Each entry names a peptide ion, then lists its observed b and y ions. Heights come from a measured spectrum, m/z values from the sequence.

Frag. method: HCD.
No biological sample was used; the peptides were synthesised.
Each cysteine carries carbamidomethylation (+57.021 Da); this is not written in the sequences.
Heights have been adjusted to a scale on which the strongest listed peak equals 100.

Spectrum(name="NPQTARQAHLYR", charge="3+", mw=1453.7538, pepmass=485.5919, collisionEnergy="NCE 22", mz_array=np.array([212.103,294.666,340.162,398.707,434.225,451.266,472.265,502.755,507.783,558.307,559.297,588.325,622.336,670.863]), intensity_array=np.array([11,11,11,11,21,21,11,21,32,100,16,21,89,32]), label=["b2","y4++","b3","b7++","b8++","y3","y7++","b9++","y8++","y9++","b10++","y4","y10++","y11++"])

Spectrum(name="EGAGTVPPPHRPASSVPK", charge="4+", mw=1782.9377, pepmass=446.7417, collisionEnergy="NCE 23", mz_array=np.array([147.113,187.071,244.166,359.205,391.556,416.178,423.907,452.234,456.930,489.778,509.619,514.267,515.246,538.304,586.830,635.357,684.891,685.388]), intensity_array=np.array([1,1,4,2,9,2,100,2,15,3,2,4,4,22,35,46,1,1]), label=["y1","b2","y2","y10+++","y11+++","b5","y12+++","b14+++","y13+++","y9++","y15+++","b16+++","b6","y10++","y11++","y12++","y13++","y7"])

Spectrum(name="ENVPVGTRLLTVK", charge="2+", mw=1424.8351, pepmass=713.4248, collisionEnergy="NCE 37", mz_array=np.array([147.113,244.093,246.181,343.161,347.229,542.348,591.882,729.498,830.546,853.453,887.567,986.636,1079.621,1083.688,1180.668,1182.757,1279.737]), intensity_array=np.array([20,100,8,7,5,28,2,2,2,2,19,13,2,100,4,4,1]), label=["y1","b2","y2","b3","y3","y10++","y11++","y6","y7","b8","y8","y9","b10","y10","b11","y11","b12"])

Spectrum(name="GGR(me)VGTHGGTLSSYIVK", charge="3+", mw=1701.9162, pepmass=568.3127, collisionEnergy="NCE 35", mz_array=np.array([147.113,246.181,285.167,340.185,359.265,368.696,384.235,397.207,441.257,447.731,504.273,522.329,542.305,547.789,581.317,591.305,609.361,672.836,679.363,696.393,729.378,736.385,793.406,809.477,894.454,910.524,967.546,1007.538,1024.567,1181.602,1344.666]), intensity_array=np.array([100,81,8,48,17,48,2,57,9,97,88,9,50,73,10,100,10,51,36,30,18,9,4,13,9,9,15,8,33,7,11]), label=["y1","y2","b3","b7++","y3","b8++","b4","b9++","b5","b10++","b11++","y4","b6","b12++","y11++","b13++","y5","b14++","b7","y6","b15++","b8","b9","y7","b10","y8","y9","b11","y10","b13","b14"])

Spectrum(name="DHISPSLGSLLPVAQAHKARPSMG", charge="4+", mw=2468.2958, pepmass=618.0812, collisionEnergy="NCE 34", mz_array=np.array([253.093,366.177,375.693,391.165,404.203,442.232,447.719,450.575,453.209,477.751,541.780,547.266,577.298,618.303,626.833,637.294,675.359,731.901,746.398,750.378,788.443,807.400,831.959,860.470,883.457,894.432,954.494,1007.516,1082.552,1153.589]), intensity_array=np.array([9,7,1,4,4,2,3,16,8,1,2,3,17,14,8,8,100,14,6,3,2,4,1,3,6,8,4,5,2,2]), label=["b2","b3","b7++","y4","b8++","y8++","b9++","y13+++","b4","y9++","y10++","y5","y11++","y6","y12++","b6","y13++","y14++","y7","b7","y15++","b8","y16++","y17++","y8","b9","y9","b10","y10","y11"])

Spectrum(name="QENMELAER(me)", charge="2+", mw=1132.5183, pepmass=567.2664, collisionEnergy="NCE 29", mz_array=np.array([189.135,258.108,318.177,372.151,381.694,389.214,502.298,503.192,631.341,632.234,762.381,876.424,1005.467]), intensity_array=np.array([22,20,16,7,3,64,94,1,100,1,41,88,14]), label=["y1","b2","y2","b3","y6++","y3","y4","b4","y5","b5","y6","y7","y8"])

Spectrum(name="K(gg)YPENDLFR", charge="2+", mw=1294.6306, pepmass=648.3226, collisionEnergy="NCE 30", mz_array=np.array([175.119,322.187,406.208,435.271,445.722,527.254,664.341,793.384,890.437,1053.500]), intensity_array=np.array([2,1,14,4,7,2,4,3,100,6]), label=["y1","y2","b2","y3","y7++","y8++","y5","y6","y7","y8"])

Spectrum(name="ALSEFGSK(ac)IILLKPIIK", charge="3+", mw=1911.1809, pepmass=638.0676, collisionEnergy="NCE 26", mz_array=np.array([147.113,185.128,272.160,470.334,598.429,610.939,654.455,682.966,711.513,756.500,821.021,824.597,864.537,937.681,1050.765]), intensity_array=np.array([3,21,3,9,6,3,5,34,4,49,16,7,100,9,4]), label=["y1","b2","b3","y4","y5","y10++","y11++","y12++","y6","y13++","y14++","y7","y15++","y8","y9"])

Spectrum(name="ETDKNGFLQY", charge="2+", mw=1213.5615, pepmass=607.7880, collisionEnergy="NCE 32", mz_array=np.array([182.081,231.098,310.140,346.124,396.680,423.224,453.222,474.219,517.251,588.262,645.284,741.357,792.352,905.436,984.479,1033.495,1085.526]), intensity_array=np.array([100,10,35,1,4,4,2,6,6,9,10,5,44,28,12,9,2]), label=["y1","b2","y2","b3","b7++","y3","b8++","b4","b9++","b5","b6","y6","b7","b8","y8","b9","y9"])

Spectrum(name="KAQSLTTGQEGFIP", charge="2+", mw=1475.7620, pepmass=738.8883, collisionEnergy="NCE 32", mz_array=np.array([116.071,200.139,229.155,328.198,394.219,415.230,458.248,522.770,528.314,551.280,624.815,629.362,681.357,730.409,787.431,915.489,1044.532,1101.553,1248.622,1361.706]), intensity_array=np.array([100,3,32,13,1,5,10,21,29,26,5,19,2,17,10,25,14,85,95,22]), label=["y1","b2","y2","b3","b8++","b4","b9++","b10++","b5","b11++","b12++","b6","b13++","b7","b8","b9","b10","b11","b12","b13"])

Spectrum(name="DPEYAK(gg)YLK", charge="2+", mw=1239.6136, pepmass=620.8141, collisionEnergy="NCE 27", mz_array=np.array([147.113,213.087,260.197,342.130,423.260,450.253,505.193,514.774,563.301,576.230,665.398,736.435,818.368,899.499,981.431,1028.541,1094.515,1125.594]), intensity_array=np.array([22,28,10,61,20,2,15,3,100,12,23,54,5,55,3,23,6,1]), label=["y1","b2","y2","b3","y3","y6++","b4","y7++","y8++","b5","y4","y5","b6","y6","b7","y7","b8","y8"])

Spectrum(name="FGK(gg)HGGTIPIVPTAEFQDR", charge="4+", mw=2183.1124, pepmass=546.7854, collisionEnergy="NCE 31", mz_array=np.array([175.119,290.146,400.196,418.204,447.235,456.738,482.230,505.264,531.764,561.806,565.273,611.341,694.315,765.353,799.385,866.400,912.469,963.453,1122.605,1221.674]), intensity_array=np.array([14,6,2,12,2,60,88,71,3,56,34,23,29,53,10,44,37,100,9,4]), label=["y1","y2","b7++","y3","b3","b8++","y8++","b9++","y9++","b10++","y4","b11++","y5","y6","b7","y7","b8","y8","b10","b11"])

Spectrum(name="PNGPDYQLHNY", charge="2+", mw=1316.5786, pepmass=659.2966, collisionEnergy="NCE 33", mz_array=np.array([182.081,212.103,269.124,296.124,366.177,433.183,481.204,511.738,525.238,546.267,553.749,568.760,644.267,674.326,772.326,837.389,885.410,952.416,1022.469,1049.469,1106.490,1220.533]), intensity_array=np.array([78,100,35,28,6,100,21,8,14,47,4,9,9,27,17,28,12,15,10,20,32,17]), label=["y1","b2","b3","y2","b4","y3","b5","b9++","y8++","y4","y9++","b10++","b6","y5","b7","y6","b8","y7","b9","y8","y9","y10"])

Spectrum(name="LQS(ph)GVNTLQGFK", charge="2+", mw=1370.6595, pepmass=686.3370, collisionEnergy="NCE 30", mz_array=np.array([147.113,242.150,294.181,351.203,409.148,479.261,565.238,592.345,629.795,693.393,807.436,906.504,963.526,1130.524]), intensity_array=np.array([20,66,7,40,13,28,5,26,18,29,100,16,66,74]), label=["y1","b2","y2","y3","b3","y4","b5","y5","y11++","y6","y7","y8","y9","y10"])